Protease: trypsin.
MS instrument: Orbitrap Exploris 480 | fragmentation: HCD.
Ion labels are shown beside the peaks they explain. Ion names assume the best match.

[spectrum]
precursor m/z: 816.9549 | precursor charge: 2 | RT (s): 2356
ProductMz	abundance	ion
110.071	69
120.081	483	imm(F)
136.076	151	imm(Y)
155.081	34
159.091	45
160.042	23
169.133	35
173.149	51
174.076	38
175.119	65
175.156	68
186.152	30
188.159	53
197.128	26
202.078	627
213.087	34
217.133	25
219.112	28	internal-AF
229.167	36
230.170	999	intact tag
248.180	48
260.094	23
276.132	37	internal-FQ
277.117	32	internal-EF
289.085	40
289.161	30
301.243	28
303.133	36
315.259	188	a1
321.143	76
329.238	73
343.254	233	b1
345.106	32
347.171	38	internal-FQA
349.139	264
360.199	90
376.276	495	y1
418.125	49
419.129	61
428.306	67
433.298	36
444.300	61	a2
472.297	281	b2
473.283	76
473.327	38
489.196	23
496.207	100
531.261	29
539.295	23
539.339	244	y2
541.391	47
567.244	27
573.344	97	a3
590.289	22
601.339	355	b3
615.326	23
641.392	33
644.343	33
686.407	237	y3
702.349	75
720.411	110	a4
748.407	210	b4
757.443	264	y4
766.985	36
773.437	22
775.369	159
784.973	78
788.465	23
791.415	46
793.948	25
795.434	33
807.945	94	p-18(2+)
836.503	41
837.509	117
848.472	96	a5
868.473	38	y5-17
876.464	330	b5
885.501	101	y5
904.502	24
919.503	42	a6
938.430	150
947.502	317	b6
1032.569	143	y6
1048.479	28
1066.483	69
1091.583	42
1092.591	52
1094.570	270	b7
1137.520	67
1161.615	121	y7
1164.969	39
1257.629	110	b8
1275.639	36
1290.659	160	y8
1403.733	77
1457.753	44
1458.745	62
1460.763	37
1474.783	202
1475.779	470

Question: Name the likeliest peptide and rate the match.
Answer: [+229.1629]-LEEFQAFYK[+229.1629] [99%]

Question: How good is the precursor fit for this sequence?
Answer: Calculation gives m/z 816.9555, hence an error of -0.8 ppm.

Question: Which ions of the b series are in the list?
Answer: b1, b2, b3, b4, b5, b6, b7 and b8.

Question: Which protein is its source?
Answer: Insulinase family protein (EG352_20160, A0AAD0YYX0, Chryseobacterium indologenes), residues 192 to 200; number of other genes with the same peptide: 3.

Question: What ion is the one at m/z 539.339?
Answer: That peak, m/z 539.339, is y2: the last 2 residues (YK), charge 1+.